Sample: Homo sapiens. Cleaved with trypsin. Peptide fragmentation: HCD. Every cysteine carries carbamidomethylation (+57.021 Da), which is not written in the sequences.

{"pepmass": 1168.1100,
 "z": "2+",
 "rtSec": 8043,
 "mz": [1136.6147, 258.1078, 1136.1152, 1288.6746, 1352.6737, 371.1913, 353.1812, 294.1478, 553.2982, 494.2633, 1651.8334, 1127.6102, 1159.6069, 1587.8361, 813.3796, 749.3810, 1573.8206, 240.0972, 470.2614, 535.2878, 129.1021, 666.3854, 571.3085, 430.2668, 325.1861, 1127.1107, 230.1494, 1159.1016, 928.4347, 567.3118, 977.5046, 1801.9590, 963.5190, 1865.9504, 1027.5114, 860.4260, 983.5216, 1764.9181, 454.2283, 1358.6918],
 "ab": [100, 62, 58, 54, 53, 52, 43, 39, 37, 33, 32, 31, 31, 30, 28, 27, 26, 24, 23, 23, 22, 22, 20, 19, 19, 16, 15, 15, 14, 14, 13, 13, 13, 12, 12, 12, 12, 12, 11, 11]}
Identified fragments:
- 294.1478: y(2)
- 494.2633: y(4)
- 813.3796: y(7)
- 1027.5114: y(9)
- 1352.6737: y(12)
- 1651.8334: y(15)
- 1764.9181: y(16)
- 1865.9504: y(17)
- 258.1078: b(2)
- 371.1913: b(3)
- 470.2614: b(4)
- 571.3085: b(5)
- 129.1021: y(1)-H2O
- 230.1494: y(2)-CH4SO
- 430.2668: y(4)-CH4SO
- 749.3810: y(7)-CH4SO
- 963.5190: y(9)-CH4SO
- 1288.6746: y(12)-CH4SO
- 1587.8361: y(15)-CH4SO
- 1801.9590: y(17)-CH4SO
- 240.0972: b(2)-H2O
- 353.1812: b(3)-H2O
- 553.2982: b(5)-H2O
- 666.3854: b(6)-H2O
- 1136.1152: prec-CH4SO(2+)
- 1159.1016: prec-H2O(2+)
- 1159.6069: prec-NH3(2+)
- 1136.6147: prec-CH4SO(2+) 13C
Peptide matches:
  EQIVTIGNKPVETIGFDSIM[Oxidation]K: high, 99%
Elemental formula: C103H171N25O34S; Error: -3.7 ppm; Explained intensity: 82%; Precursor neutral mass: 2334.205 Da; Order not fixed by the main ion series: E1-Q2, G7-K9, P10-E12, T13-I14, G15-D17, S18-I19, M20-K21